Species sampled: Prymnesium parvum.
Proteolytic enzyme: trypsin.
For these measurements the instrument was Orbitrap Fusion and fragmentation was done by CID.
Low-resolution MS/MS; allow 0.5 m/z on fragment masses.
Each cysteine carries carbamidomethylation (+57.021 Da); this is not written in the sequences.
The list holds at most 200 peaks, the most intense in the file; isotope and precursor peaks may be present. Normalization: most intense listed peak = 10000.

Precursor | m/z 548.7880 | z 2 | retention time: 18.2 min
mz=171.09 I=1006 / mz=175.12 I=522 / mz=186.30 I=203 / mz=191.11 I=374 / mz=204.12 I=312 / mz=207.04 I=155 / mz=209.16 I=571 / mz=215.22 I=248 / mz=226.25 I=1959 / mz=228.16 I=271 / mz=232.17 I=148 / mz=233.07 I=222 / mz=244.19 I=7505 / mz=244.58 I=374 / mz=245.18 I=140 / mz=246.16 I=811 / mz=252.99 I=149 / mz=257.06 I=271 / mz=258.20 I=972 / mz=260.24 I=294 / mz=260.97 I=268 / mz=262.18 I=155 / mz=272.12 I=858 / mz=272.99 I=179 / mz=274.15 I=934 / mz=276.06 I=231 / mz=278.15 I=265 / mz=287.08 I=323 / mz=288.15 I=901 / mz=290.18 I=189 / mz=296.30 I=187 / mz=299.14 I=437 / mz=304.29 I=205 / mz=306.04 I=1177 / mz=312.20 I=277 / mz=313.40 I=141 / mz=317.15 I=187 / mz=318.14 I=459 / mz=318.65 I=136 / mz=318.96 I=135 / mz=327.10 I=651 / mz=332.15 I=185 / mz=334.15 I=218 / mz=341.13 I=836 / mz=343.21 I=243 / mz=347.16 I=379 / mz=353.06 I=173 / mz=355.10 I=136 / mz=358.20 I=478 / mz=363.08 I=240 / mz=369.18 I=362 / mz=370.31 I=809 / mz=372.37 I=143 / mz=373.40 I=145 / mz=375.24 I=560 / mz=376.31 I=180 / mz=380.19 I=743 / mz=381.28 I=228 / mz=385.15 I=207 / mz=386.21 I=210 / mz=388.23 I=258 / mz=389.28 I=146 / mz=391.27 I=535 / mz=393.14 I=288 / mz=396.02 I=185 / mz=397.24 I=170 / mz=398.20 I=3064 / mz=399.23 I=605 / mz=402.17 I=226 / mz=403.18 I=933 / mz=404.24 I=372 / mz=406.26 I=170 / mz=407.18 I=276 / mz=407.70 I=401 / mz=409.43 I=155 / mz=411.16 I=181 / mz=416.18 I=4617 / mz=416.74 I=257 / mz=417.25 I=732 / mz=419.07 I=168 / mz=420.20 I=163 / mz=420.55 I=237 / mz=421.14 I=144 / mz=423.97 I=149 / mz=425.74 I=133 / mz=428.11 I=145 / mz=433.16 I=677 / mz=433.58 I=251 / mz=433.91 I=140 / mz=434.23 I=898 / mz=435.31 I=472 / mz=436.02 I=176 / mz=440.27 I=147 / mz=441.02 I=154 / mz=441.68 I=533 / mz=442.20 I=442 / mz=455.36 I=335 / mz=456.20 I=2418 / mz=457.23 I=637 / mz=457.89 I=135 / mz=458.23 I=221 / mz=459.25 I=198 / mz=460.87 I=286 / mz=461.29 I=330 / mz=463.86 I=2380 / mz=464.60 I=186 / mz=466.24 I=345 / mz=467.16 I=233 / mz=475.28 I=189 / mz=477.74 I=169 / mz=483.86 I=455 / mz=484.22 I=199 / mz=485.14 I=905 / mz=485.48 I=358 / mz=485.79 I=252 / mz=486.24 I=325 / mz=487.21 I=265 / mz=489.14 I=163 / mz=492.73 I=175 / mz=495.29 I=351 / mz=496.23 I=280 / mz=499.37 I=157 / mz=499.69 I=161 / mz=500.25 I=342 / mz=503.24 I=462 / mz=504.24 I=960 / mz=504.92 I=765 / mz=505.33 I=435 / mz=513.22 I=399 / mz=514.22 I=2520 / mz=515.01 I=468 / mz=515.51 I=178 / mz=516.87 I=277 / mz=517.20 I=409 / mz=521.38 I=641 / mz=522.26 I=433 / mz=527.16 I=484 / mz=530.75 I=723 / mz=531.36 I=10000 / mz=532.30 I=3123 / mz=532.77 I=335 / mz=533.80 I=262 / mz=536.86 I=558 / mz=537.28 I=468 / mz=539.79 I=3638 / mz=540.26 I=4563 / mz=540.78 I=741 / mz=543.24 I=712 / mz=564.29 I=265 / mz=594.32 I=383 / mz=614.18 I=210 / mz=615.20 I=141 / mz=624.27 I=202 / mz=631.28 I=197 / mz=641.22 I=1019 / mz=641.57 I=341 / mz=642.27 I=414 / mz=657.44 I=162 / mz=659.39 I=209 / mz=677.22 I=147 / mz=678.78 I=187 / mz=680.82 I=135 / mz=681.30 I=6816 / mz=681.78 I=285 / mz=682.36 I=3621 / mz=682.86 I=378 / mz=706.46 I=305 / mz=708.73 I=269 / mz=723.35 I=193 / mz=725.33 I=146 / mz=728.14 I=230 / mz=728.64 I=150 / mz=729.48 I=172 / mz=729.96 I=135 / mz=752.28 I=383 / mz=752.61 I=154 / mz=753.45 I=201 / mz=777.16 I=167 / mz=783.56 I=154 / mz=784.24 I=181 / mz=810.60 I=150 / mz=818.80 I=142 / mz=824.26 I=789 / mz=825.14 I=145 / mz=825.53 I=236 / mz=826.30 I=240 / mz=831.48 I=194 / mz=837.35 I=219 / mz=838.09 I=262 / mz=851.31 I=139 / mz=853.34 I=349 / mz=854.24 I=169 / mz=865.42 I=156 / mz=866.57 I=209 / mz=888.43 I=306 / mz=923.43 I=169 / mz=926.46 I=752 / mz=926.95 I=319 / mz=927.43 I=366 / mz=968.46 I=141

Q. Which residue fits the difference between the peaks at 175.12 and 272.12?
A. Observed difference: 97.00. Matching residue: proline (P). Residue mass: 97.05.

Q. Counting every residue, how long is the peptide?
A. Residues: 11.

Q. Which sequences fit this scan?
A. {"AVSSAPQPSPR": 0.99}

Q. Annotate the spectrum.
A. 175.12 y1, 272.12 y2, 456.20 y4, 681.30 y6, 926.46 y9, 463.86 y9++, 171.09 b2, 258.20 b3, 416.18 b5, 513.22 b6, 641.22 b7, 504.24 y10-H2O++, 327.10 b4-H2O, 398.20 b5-H2O, 624.27 b7-NH3, 341.13 y3-H2O or y6++, 539.79 parent-H2O++, 399.23 b5-H2O M+1, 457.23 y4 M+1

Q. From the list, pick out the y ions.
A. y1, y2, y4, y6 and y9.